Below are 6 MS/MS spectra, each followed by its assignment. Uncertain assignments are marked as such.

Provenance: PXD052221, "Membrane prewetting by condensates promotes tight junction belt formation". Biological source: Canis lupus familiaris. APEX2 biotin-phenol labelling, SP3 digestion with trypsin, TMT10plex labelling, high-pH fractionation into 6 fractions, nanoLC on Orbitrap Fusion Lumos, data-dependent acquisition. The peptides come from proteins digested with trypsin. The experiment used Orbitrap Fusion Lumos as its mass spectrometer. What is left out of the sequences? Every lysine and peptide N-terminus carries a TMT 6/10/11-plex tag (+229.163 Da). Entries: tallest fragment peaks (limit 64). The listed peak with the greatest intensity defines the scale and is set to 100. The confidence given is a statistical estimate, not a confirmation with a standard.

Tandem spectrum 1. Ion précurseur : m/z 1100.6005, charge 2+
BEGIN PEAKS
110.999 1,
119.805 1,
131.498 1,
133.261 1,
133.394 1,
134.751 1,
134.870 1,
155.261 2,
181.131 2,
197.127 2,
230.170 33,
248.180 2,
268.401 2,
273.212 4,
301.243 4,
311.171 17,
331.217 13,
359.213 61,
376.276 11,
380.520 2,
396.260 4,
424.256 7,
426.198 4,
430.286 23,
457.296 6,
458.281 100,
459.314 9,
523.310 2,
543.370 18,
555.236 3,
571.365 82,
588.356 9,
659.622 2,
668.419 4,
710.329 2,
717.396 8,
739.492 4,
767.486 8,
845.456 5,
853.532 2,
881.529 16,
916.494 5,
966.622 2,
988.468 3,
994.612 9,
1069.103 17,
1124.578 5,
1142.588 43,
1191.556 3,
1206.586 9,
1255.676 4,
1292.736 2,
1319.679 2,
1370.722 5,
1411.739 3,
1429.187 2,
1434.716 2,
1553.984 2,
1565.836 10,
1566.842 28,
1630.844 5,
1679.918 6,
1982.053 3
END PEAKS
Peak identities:
- 376.276: y1 +K
- 523.310: y2 +M(ox)
- 1206.586: y8
- 1319.679: y9 +I
- 359.213: b1 +E
- 458.281: b2 +V
- 571.365: b3 +I
- 668.419: b4 +P
- 767.486: b5 +V
- 881.529: b6 +N
- 994.612: b7 +I
- 459.314: y2-CH4SO
- 588.356: y3-CH4SO
- 717.396: y4-CH4SO
- 845.456: y5-CH4SO
- 916.494: y6-CH4SO
- 1142.588: y8-CH4SO
- 1255.676: y9-CH4SO
- 1565.836: y12-CH4SO
- 331.217: a1
- 430.286: a2
- 543.370: a3
- 739.492: a5
- 853.532: a6
- 966.622: a7
- 197.127: internal PV
- 311.171: internal PVN
- 424.256: internal IPVN
- 426.198: internal PEAQ
- 230.170: cleaved tag
Proposed sequence: EVIPVNIPEAQEEM(ox)K, 99%
Modifications: oxidation on M14
Theoretical neutral mass: 2199.1863 Da
Organism: Canis lupus

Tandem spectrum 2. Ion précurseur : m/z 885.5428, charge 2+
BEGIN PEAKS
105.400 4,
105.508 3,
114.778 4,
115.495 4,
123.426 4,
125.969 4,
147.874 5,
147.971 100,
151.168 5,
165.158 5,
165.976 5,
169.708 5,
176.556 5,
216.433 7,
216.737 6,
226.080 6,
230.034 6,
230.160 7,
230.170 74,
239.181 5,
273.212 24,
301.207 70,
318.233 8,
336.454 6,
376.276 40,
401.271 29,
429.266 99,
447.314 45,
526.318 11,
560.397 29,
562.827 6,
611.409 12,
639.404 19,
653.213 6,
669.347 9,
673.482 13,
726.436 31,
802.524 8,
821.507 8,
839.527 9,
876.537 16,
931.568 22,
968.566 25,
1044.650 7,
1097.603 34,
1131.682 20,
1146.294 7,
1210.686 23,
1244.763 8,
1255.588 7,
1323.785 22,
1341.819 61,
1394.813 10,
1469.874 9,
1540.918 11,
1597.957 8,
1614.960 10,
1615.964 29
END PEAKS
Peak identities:
- 376.276: y1 +K
- 447.314: y2 +A
- 560.397: y3 +L
- 673.482: y4 +L
- 802.524: y5 +E
- 931.568: y6 +E
- 1044.650: y7 +L
- 1131.682: y8 +S
- 1244.763: y9 +L
- 1341.819: y10 +P
- 1469.874: y11 +Q
- 301.207: b1 +A
- 429.266: b2 +Q
- 526.318: b3 +P
- 639.404: b4 +L
- 726.436: b5 +S
- 839.527: b6 +L
- 968.566: b7 +E
- 1097.603: b8 +E
- 1210.686: b9 +L
- 1394.813: b11 +LA
- 821.507: b6-H2O
- 273.212: a1
- 401.271: a2
- 611.409: a4
- 876.537: precursor-H2O(2+)
- 669.347: internal PLSLEE
- 230.170: cleaved tag
Proposed sequence: AQPLSLEELLAK, 99%
Modifications: only the fixed ones
Theoretical neutral mass: 1769.0704 Da
Organism: Canis lupus

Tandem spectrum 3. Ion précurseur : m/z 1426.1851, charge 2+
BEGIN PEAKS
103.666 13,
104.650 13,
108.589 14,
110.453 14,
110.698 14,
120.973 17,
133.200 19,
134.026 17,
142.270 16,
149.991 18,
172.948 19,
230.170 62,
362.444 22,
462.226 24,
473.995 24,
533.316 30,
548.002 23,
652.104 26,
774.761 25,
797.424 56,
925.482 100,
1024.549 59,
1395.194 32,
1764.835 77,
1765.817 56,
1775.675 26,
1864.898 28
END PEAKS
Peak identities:
- 533.316: b3 +TTT
- 797.424: b5 +YT
- 925.482: b6 +Q
- 1024.549: b7 +V
- 230.170: cleaved tag
Proposed sequence: TTTYTQVPQSQGDLEYQM(ox)STTAR, 60%; none of these, 40%

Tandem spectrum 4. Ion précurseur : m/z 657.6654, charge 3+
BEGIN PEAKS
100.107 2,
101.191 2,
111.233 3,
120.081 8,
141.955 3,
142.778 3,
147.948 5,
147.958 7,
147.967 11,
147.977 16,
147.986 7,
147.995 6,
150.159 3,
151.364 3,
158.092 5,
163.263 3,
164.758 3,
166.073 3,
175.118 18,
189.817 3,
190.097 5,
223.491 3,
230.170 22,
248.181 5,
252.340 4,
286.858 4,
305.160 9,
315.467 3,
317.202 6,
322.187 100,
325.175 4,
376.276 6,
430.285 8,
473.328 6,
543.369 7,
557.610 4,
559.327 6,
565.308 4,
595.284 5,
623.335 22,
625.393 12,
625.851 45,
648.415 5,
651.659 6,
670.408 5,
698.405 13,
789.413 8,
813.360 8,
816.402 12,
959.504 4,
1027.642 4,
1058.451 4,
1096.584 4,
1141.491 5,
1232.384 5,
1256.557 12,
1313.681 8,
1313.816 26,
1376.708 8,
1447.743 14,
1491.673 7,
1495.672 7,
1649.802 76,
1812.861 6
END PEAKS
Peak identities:
- 175.118: y1 +R
- 322.187: y2 +F
- 595.284: y5 +ASD
- 813.360: y7 +SM
- 1058.451: y10 +SSA
- 1256.557: y12 +PT
- 317.202: b1 +S
- 430.285: b2 +L
- 559.327: b3 +E
- 623.335: b10(2+)
- 1376.708: b11 +M
- 1447.743: b12 +A
- 1649.802: b14 +SD
- 158.092: y1-NH3
- 305.160: y2-NH3
- 1141.491: y11-H2O
- 698.405: b4-NH3
- 816.402: b14-H2O(2+)
- 651.659: precursor-H2O(3+)
- 120.081: imm F
- 230.170: cleaved tag
Proposed sequence: SLERPTSSASMASDFR, 99%
Modifications: only the fixed ones
Theoretical neutral mass: 1969.9730 Da

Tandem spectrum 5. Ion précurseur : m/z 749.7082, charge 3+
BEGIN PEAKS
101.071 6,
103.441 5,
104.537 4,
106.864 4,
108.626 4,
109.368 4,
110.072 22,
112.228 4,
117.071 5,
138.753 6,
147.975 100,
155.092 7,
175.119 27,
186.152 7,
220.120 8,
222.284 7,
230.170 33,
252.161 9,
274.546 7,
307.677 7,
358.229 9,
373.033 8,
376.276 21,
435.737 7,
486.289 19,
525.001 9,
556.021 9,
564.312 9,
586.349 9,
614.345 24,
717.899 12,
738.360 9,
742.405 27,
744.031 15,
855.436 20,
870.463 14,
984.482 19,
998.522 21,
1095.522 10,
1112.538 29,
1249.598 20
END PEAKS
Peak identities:
- 175.119: y1 +R
- 564.312: y4 +ELF
- 855.436: y6 +YQ
- 984.482: y7 +E
- 1112.538: y8 +Q
- 1249.598: y9 +H
- 358.229: b1 +Q
- 486.289: b2 +Q
- 614.345: b3 +Q
- 742.405: b4 +Q
- 870.463: b5 +Q
- 998.522: b6 +Q
- 586.349: a3
- 744.031: precursor-NH3(3+)
- 101.071: imm Q
- 110.072: imm H
- 230.170: cleaved tag
Proposed sequence: QQQQQQHQEYQELFR, 99%
Modifications: only the fixed ones
Theoretical neutral mass: 2246.1031 Da
Organism: Canis lupus

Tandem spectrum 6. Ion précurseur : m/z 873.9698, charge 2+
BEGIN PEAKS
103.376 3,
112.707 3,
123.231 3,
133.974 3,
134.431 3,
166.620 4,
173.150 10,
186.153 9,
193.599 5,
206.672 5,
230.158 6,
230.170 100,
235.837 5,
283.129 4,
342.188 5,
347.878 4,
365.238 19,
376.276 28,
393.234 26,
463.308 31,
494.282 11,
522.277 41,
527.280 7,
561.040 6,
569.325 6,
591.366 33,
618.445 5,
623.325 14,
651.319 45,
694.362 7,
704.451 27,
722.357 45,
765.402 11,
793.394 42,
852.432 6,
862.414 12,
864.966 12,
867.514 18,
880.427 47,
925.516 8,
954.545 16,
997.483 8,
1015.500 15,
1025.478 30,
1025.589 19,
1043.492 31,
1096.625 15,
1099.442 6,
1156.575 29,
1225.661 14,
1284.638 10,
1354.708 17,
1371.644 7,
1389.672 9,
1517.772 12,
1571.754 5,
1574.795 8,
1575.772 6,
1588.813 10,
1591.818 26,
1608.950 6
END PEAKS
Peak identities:
- 376.276: y1 +K
- 463.308: y2 +S
- 591.366: y3 +Q
- 704.451: y4 +I
- 867.514: y5 +Y
- 954.545: y6 +S
- 1025.589: y7 +A
- 1096.625: y8 +A
- 1225.661: y9 +E
- 1354.708: y10 +E
- 393.234: b1 +Y
- 522.277: b2 +E
- 651.319: b3 +E
- 722.357: b4 +A
- 793.394: b5 +A
- 880.427: b6 +S
- 1043.492: b7 +Y
- 1156.575: b8 +I
- 1284.638: b9 +Q
- 862.414: b6-H2O
- 1025.478: b7-H2O
- 365.238: a1
- 494.282: a2
- 623.325: a3
- 694.362: a4
- 765.402: a5
- 852.432: a6
- 1015.500: a7
- 864.966: precursor-H2O(2+)
- 230.170: cleaved tag
Proposed sequence: YEEAASYIQSK, 99%
Modifications: only the fixed ones
Theoretical neutral mass: 1745.9242 Da
Organism: Canis lupus